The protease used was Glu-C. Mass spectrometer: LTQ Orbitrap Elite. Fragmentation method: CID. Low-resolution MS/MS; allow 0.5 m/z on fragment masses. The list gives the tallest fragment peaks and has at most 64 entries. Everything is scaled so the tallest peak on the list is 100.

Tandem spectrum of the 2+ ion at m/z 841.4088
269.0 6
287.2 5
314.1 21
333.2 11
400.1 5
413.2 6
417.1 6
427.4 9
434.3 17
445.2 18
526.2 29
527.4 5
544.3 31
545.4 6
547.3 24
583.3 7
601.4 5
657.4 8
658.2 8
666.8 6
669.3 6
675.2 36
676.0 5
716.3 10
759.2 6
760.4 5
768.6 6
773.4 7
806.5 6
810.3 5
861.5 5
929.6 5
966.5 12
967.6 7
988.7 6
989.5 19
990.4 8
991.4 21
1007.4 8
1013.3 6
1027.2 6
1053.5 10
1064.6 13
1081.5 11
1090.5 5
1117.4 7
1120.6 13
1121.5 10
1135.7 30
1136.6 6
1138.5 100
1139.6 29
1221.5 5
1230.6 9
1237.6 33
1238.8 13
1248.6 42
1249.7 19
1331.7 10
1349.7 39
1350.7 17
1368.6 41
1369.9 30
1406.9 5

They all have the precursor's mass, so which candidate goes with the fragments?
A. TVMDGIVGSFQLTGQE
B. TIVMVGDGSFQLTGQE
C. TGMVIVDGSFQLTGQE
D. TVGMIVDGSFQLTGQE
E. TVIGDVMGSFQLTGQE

Answer: B

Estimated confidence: confident, 99%
Peak annotations: [(314.1, "b3"), (333.2, "y3"), (417.1, "y4-NH3"), (434.3, "y4"), (445.2, "b4"), (526.2, "b5-H2O"), (544.3, "b5"), (545.4, "b5 13C"), (547.3, "y5"), (583.3, "b6-H2O"), (601.4, "b6"), (657.4, "y6-H2O"), (675.2, "y6"), (716.3, "b7"), (773.4, "b8"), (966.5, "y9"), (967.6, "y9 13C"), (989.5, "b10-H2O"), (990.4, "b10-H2O 13C"), (1007.4, "b10"), (1081.5, "y10"), (1117.4, "b11-H2O"), (1120.6, "y11-H2O"), (1138.5, "y11"), (1139.6, "y11 13C"), (1230.6, "b12-H2O"), (1237.6, "y12"), (1248.6, "b12"), (1249.7, "b12 13C"), (1331.7, "b13-H2O"), (1349.7, "b13"), (1350.7, "b13 13C"), (1368.6, "y13")]